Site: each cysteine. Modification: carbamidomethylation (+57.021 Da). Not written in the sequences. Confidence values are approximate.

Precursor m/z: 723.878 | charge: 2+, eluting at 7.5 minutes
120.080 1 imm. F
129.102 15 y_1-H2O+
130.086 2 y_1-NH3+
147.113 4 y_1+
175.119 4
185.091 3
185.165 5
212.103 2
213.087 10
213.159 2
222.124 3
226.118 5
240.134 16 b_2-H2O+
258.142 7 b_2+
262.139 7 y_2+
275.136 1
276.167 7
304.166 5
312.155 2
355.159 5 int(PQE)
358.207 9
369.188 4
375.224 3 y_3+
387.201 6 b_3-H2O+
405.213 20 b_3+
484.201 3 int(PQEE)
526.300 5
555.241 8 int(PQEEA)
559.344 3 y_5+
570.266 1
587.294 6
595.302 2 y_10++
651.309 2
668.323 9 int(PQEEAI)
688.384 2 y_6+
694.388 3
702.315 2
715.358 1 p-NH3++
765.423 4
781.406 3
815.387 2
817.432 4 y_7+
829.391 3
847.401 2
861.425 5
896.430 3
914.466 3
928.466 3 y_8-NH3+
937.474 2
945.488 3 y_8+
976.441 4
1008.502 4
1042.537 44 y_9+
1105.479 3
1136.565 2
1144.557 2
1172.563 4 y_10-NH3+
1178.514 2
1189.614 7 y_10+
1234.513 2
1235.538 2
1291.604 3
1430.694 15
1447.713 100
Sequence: EKFPQEEAIIDK
Assignment confidence: almost certain
Modifications: none
Molecular formula: C65H103N15O22
Calculated mass: 1445.7402 Da
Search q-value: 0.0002
Precursor neutral mass: 1445.741 Da

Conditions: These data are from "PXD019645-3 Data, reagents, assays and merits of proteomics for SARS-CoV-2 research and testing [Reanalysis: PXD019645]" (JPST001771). Sample details: material: cells. Digestion enzyme: trypsin. Tandem mass spectra were obtained on Orbitrap Fusion Lumos.